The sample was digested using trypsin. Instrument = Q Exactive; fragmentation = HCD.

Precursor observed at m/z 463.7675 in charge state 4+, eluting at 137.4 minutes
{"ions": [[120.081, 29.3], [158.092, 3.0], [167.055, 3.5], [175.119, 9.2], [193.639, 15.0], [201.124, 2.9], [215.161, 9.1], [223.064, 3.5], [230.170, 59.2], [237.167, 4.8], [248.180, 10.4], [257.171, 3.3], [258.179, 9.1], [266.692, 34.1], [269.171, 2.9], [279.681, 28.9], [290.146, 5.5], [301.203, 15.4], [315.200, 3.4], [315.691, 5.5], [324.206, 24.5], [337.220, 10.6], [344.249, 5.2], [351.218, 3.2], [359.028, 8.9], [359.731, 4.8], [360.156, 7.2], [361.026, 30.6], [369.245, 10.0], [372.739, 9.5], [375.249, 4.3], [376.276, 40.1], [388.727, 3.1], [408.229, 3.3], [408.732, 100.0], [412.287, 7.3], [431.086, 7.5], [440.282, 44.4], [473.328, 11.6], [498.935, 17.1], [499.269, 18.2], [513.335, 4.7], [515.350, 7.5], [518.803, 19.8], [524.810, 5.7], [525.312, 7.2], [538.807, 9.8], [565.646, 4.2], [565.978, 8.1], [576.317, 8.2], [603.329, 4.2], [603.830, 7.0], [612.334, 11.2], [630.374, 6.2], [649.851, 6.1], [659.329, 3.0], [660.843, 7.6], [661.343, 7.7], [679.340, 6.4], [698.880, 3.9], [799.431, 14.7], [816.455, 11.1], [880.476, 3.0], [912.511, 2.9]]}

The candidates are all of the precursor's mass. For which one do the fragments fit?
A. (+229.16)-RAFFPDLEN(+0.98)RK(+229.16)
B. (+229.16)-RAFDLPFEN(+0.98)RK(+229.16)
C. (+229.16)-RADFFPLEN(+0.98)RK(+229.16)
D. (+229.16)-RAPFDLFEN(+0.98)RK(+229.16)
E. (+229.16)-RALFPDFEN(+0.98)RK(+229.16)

D.

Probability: 99%
Identified fragments: Imm-F 120.081, b1^2 193.639, whole tag 230.170, y2-NH3^2 258.179, y2^2 266.692, b3-NH3^2 269.171, y3-NH3^2 315.691, y3^2 324.206, b4^2 351.218, internal PFD 360.156, y1 376.276, y4^2 388.727, b5^2 408.732, b2-NH3 440.282, y2-NH3 515.350, y6^2 518.803, b7^2 538.807, y7^2 576.317, b8^2 603.329, y3-NH3 630.374, y8^2 649.851, b9^2 660.843, b9^2 iso1 661.343, b5-NH3 799.431, b5 816.455, b6-NH3 912.511